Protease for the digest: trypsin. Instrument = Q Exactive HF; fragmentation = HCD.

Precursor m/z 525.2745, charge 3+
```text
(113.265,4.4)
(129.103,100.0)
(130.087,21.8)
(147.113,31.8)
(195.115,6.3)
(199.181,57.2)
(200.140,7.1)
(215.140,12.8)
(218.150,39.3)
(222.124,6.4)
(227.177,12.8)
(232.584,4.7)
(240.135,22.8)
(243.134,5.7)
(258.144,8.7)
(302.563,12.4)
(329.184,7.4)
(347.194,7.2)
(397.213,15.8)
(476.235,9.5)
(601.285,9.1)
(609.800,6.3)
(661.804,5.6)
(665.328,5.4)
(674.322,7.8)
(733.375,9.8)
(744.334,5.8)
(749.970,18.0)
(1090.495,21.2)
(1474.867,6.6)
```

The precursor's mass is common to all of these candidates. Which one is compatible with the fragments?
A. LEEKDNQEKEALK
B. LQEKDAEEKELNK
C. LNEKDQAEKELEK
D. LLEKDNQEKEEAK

Best fit: D

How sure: confident
Fragment ions:
| m/z | ion |
|---|---|
| 129.103 | y1-H2O |
| 130.087 | y1-NH3 |
| 147.113 | y1 |
| 199.181 | a2 |
| 200.140 | y2-H2O |
| 215.140 | int. LE-CO |
| 218.150 | y2 |
| 227.177 | b2 |
| 240.135 | int. EK-H2O |
| 243.134 | int. LE |
| 258.144 | int. EK |
| 329.184 | y3-H2O |
| 347.194 | y3 |
| 476.235 | y4 |
| 601.285 | y10-NH3^2 |
| 609.800 | y10^2 |
| 665.328 | y11-H2O^2 |
| 674.322 | y11^2 |
| 733.375 | y6 |
| 1090.495 | y9 |